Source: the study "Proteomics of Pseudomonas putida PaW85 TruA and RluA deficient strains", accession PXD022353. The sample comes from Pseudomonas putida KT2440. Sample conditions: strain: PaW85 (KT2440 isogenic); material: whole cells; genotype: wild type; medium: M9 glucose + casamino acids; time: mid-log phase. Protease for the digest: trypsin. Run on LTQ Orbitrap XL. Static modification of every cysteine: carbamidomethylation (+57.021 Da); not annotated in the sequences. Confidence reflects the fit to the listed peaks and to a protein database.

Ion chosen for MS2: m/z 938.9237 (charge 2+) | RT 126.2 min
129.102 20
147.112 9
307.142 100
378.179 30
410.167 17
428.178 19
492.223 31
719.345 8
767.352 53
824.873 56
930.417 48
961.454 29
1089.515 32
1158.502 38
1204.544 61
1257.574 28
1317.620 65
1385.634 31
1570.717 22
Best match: LDDWELRDDVQNACK, probability 99%
Mods: only the fixed ones; Chemical formula: C78H121N23O29S; Calculated monoisotopic mass: 1875.8421 Da; Precursor error: -4.9 ppm; Share of listed intensity explained: 68%; Bonds covered: 8 of 14; Taxon: Pseudomonas putida; Precursor neutral mass: 1875.833 Da
Annotated peaks:
mz,ion
147.112,y1
307.142,y2
378.179,y3
492.223,y4
719.345,y6
767.352,y12(2+)
824.873,y13(2+)
1158.502,b9
1257.574,b10
1385.634,b11
1570.717,b13
129.102,y1-H2O
930.417,precursor-NH3(2+)